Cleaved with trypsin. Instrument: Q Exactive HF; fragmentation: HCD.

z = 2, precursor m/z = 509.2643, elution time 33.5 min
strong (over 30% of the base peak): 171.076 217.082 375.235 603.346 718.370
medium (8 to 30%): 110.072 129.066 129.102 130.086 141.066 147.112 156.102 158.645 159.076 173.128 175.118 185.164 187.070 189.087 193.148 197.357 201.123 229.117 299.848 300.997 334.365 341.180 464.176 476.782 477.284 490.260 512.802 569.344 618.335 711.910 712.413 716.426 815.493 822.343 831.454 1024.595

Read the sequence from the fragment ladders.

The precursor's neutral mass is 1016.514 Da, given m/z 509.2643 and charge 2+.

The y ions, taken from the C-terminus, build up from water plus a proton (19.018):
y1 175.118: +156.100 = R
y ion 375.235: +200.117 = perhaps L/I + S, or T + V (order unknown)
y ion 490.260: +115.025 = D
y ion 603.346: +113.086 = L/I
y ion 718.370: +115.024 = D
y ion 831.454: +113.084 = L/I
From the last y ion up to MH+: 186.07 = perhaps W, or A + D, or E + G (order unknown)

Reading, N- to C-terminus: <gap 186.07>LDLD<gap 200.117>R (unresolved stretches are given as masses). Leu and Ile weigh the same, so both are written L.

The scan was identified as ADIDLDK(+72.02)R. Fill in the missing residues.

AD accounts for the 186.07 gap (calc. 186.064).
K(+72.02) accounts for the 200.117 gap (calc. 200.116).
Its calculated mass is 1016.514 Da, and the precursor gives 1016.514.

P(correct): 90%
Assigned peaks: 159.076 = a2 | 175.118 = y1 | 187.070 = b2 | 375.235 = y2 | 490.260 = y3 | 603.346 = y4 | 718.370 = y5 | 831.454 = y6